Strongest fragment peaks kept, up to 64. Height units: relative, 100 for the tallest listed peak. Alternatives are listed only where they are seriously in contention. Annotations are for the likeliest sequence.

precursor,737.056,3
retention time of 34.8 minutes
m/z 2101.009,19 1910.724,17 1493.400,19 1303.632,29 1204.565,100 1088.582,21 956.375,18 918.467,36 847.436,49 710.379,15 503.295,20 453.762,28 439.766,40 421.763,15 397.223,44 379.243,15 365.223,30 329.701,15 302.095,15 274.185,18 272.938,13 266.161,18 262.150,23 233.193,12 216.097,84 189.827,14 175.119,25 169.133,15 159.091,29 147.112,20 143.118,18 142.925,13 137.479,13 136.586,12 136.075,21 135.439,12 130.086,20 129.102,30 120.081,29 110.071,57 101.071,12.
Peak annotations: 175.119 (y1 +R); 262.150 (y2 +S); 503.295 (y4 +QI); 847.436 (y7 +GWT); 918.467 (y8 +A); 1204.565 (y11 +GND); 1303.632 (y12 +V); 266.161 (b2 +HK); 379.243 (b3 +I); 397.223 (b7++); 453.762 (b8++ +L); 710.379 (b14++); 101.071 (immonium Q); 110.071 (immonium H); 159.091 (immonium W)
Proposed sequence: HKIPVM(+15.99)ALVGNDAGWTQISR
How sure: 99%
PTMs: oxidation on M6; Formula: C97H157N29O28S; Calculated monoisotopic mass: 2208.1474 Da; Share of listed intensity explained: 47%; From protein: 2-hydroxyacyl-CoA lyase 2 (ILVBL, A1L0T0); Position in protein: 537-556; Organism: Homo sapiens; Stretches of unproven order: H1-K2, P4-A7, G10-D12, W15-T16, Q17-I18

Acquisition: Source species: Homo sapiens. Anti-Flag affinity purification from Flag-TMEM216 293FT cell extracts, SDS-PAGE with Coomassie staining, band excision, trypsin digestion, nanoLC-MS/MS on Q Exactive, MASCOT search. Sample details: strain: 293FT; material: cells; genotype: Flag-TMEM216 expression; treatment: Flag pull-down, bait TMEM216; extract: anti-Flag affinity eluate, SDS-PAGE gel band. Proteolysis was carried out with trypsin. Instrument: Q Exactive; fragmentation: HCD.